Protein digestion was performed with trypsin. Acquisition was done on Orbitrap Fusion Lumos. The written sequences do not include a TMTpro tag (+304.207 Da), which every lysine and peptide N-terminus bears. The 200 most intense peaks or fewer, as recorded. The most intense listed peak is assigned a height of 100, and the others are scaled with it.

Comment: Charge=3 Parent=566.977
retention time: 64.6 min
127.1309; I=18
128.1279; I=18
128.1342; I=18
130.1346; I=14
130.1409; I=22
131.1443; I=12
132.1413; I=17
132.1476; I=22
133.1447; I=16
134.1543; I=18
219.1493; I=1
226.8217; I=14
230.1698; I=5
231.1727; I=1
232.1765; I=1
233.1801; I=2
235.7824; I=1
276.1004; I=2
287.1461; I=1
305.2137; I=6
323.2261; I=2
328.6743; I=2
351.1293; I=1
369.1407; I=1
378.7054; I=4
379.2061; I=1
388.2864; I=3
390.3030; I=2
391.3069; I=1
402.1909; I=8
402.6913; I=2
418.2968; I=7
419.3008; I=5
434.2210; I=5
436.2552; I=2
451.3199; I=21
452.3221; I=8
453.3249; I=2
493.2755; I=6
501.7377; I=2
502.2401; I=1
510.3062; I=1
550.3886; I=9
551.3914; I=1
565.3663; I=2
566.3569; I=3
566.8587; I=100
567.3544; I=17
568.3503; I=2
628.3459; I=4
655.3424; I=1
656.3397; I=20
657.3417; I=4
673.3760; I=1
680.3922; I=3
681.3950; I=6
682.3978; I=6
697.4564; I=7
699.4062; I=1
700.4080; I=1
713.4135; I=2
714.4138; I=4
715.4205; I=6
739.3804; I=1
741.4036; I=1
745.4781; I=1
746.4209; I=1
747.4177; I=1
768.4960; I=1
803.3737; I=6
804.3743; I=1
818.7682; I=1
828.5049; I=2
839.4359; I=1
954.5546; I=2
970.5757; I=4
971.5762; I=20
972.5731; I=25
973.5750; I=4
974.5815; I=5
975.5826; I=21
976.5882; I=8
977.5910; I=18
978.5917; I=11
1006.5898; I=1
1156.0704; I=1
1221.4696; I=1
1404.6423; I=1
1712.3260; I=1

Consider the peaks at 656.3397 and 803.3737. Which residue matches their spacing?
The residue mass of methionine (M) with oxidation is 147.0354, which matches the gap of 147.0340.

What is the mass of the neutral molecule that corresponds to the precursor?
(m/z − 1.00728) × 3 = 1697.909 Da.

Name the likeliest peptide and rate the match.
MGYM[+15.9949]QAFVK (confident)

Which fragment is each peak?
132.15 tag reporter, 130.14 tag reporter, 451.32 y1, 656.34 b3, 127.13 tag reporter, 128.13 tag reporter, 134.15 tag reporter, 128.13 tag reporter, 132.14 tag reporter, 133.14 tag reporter, 130.13 tag reporter, 131.14 tag reporter, 550.39 y2, 452.32 y1 isotope, 697.46 y3, 493.28 b2, 803.37 b4, 305.21 cleaved tag, 628.35 a3, 657.34 b3 isotope, 436.26 b1, 453.32 y1 2nd isotope, 551.39 y2 isotope, 804.37 b4 isotope, 768.50 y4, 739.38 b4-64

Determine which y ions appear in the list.
y1, y2, y3 and y4.

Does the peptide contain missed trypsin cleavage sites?
Missed cleavages: none.

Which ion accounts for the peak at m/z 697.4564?
At m/z 697.4564 the ion is y3, which denotes the last 3 residues (FVK), charge 1+.